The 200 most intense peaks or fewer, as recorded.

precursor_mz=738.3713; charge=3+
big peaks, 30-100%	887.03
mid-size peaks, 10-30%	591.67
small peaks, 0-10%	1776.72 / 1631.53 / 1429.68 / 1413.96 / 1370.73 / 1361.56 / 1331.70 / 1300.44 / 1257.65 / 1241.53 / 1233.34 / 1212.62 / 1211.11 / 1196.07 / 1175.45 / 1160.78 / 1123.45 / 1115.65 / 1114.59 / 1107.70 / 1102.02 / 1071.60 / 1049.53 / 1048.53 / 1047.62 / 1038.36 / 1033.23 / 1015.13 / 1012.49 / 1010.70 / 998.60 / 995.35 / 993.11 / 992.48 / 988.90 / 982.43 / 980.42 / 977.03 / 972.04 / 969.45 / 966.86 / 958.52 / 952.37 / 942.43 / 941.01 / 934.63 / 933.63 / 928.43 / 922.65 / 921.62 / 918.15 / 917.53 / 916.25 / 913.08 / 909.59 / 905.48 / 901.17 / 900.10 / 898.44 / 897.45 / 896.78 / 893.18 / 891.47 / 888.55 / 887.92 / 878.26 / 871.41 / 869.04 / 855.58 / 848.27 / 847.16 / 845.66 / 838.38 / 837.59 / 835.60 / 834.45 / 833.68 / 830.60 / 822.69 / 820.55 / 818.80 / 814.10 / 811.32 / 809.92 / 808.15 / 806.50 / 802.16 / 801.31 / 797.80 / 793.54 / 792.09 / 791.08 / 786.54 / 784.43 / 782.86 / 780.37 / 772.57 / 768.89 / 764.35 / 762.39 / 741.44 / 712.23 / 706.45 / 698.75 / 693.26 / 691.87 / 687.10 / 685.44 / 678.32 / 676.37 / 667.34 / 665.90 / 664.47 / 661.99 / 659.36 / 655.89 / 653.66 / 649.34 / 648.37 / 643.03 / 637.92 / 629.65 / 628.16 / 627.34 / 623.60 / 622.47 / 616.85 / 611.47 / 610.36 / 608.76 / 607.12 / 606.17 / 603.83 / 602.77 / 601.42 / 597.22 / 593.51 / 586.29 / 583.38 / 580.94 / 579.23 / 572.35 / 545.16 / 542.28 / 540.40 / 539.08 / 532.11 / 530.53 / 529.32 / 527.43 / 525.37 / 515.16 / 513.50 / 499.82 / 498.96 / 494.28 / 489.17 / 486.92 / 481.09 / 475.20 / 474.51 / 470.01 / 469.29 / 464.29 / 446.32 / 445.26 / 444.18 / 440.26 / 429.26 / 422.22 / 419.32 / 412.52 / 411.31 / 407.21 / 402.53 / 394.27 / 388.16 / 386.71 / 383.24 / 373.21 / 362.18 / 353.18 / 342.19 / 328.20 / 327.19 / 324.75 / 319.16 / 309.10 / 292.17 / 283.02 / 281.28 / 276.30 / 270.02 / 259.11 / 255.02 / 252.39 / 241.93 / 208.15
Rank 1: DPGIGVAGPPGPSGPPGDKGSPGSR (confidence 45%); else something unlisted (confidence 55%)
Observed mass: 2212.092 Da
Annotation:
mz,ion
440.26,b5
591.67,y13-17^2
610.36,b7
611.47,b7+i
887.03,y20^2

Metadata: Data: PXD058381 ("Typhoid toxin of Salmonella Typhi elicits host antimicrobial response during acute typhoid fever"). The sample originates from Homo sapiens. Sample details: material: blood plasma, immunodepleted of 14 abundant proteins. Proteins were proteolysed with trypsin. Acquisition details: instrument LTQ Orbitrap Elite, fragmentation CID. Fragments were measured at unit resolution, so match them within 0.5 m/z.